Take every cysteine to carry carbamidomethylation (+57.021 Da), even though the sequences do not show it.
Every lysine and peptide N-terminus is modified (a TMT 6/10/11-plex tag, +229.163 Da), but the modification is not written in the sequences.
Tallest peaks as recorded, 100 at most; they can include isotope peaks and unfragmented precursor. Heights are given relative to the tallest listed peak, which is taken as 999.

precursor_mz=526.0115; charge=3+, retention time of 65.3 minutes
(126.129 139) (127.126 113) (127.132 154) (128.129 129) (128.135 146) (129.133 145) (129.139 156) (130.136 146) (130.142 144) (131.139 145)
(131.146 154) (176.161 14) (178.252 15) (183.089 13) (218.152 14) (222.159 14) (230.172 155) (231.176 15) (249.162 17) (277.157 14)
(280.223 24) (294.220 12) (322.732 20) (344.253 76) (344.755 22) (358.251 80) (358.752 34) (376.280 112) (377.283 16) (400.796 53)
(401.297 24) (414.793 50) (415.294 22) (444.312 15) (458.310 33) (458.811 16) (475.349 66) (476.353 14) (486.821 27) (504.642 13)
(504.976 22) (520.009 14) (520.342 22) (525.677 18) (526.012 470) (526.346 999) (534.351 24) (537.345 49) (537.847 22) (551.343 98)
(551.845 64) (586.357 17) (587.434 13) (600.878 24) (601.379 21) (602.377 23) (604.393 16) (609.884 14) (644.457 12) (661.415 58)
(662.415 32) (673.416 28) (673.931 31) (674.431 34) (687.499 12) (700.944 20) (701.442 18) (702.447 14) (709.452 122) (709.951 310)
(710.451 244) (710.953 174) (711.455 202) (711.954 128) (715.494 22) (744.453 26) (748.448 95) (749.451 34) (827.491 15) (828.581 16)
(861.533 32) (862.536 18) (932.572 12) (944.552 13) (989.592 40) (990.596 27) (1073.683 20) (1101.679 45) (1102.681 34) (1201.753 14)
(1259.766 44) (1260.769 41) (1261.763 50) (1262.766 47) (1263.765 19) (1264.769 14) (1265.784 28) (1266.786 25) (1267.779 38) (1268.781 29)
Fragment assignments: 376.280 y1; 475.349 y2; 604.393 y3; 661.415 y4; 748.448 y5; 861.533 y6; 932.572 y7; 989.592 y8; 587.434 b1; 294.220 b1^2; 644.457 b2; 322.732 b2^2; 715.494 b3; 358.251 b3^2; 828.581 b4; 414.793 b4^2; 458.310 b5^2; 486.821 b6^2; 1101.679 b7; 551.343 b7^2; 600.878 b8^2; 687.499 a3; 1073.683 a7; 520.009 prec-18^3; 526.012 prec^3; 230.172 whole tag; 126.129 tag reporter; 127.126 tag reporter; 127.132 tag reporter; 128.129 tag reporter; 128.135 tag reporter; 129.133 tag reporter; 129.139 tag reporter; 130.136 tag reporter; 130.142 tag reporter; 131.139 tag reporter; 131.146 tag reporter; 231.176 whole tag iso1; 358.752 b3^2 iso1; 377.283 y1 iso1; 415.294 b4^2 iso1; 458.811 b5^2 iso1; 476.353 y2 iso1; 520.342 prec-18^3 iso1; 551.845 b7^2 iso1; 601.379 b8^2 iso1; 662.415 y4 iso1; 749.451 y5 iso1; 862.536 y6 iso1; 990.596 y8 iso1; 1102.681 b7 iso1
What it could be:
* KGALSGEVK | 99%
Modified residues: only the fixed ones
Elemental formula: C62[13C]12H129N14[15N]3O19
Monoisotopic mass: 1574.9964 Da
Error: +10.3 ppm
Matched intensity: 52%
Backbone bonds with an ion: 8 of 8
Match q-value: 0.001
Neutral mass: 1575.013 Da

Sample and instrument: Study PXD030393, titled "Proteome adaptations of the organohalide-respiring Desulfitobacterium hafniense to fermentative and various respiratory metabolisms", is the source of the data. Sample origin: Desulfitobacterium hafniense DCB-2. The proteins were cleaved with trypsin. Instrument used: Orbitrap Fusion Lumos. Fragmentation used: HCD.